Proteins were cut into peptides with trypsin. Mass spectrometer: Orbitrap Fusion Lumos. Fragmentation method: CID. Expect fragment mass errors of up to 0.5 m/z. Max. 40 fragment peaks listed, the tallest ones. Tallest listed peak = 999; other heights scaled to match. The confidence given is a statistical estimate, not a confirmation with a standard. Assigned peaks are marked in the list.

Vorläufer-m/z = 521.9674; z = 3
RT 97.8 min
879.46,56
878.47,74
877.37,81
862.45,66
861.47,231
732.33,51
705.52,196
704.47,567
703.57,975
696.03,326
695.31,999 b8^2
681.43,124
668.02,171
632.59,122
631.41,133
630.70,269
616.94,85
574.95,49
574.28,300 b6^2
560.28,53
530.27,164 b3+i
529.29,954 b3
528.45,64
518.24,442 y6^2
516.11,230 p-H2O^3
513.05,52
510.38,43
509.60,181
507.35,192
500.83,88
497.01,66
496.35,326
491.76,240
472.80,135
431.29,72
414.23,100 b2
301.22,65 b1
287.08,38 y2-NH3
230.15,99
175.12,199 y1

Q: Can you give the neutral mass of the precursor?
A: First m/z − 1.00728, then × 3: 1562.880 Da.

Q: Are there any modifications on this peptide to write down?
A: Yes; a TMT 6/10/11-plex tag on the N-terminus, carbamidomethylation on C5 and a TMT 6/10/11-plex tag on K6.

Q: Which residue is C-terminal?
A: Arginine, i.e. R.

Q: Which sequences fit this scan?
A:
- [+229.1629]-ALDTC[+57.0215]K[+229.1629]IER | secure